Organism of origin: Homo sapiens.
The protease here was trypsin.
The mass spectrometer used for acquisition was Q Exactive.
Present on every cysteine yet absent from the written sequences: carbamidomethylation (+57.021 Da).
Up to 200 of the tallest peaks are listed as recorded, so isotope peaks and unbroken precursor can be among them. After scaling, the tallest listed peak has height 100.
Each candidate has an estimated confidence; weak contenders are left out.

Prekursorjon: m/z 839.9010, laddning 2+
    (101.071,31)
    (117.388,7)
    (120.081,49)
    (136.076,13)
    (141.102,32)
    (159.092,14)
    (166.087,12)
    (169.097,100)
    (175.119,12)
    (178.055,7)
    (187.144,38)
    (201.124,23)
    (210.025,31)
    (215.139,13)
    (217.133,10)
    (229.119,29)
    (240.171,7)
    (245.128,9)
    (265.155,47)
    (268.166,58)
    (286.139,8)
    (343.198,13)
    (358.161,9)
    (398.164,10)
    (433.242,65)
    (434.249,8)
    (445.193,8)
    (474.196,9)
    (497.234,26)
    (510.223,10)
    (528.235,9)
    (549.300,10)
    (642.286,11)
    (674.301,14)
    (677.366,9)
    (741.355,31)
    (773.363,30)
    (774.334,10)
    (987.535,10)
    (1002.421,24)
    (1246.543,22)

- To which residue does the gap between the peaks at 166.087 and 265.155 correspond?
  The observed gap, 99.068, agrees with the residue mass of valine (V), 99.068.

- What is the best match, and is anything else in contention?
  VEESTQVGGDPFPAVF (0.99)

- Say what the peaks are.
  101.071 is imm(Q) | 120.081 is imm(F) | 166.087 is y1+ | 201.124 is a2+ | 229.119 is b2+ | 265.155 is y2+ | 268.166 is internal PAV | 358.161 is b3+ | 433.242 is y4+ | 434.249 is y4+ 13C | 445.193 is b4+ | 528.235 is b5-H2O+ | 674.301 is b6+ | 677.366 is y6+ | 773.363 is b7+

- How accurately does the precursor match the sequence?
  The calculated m/z comes out at 839.9016, for an error of -0.7 ppm.

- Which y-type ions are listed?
  y1, y2, y4 and y6.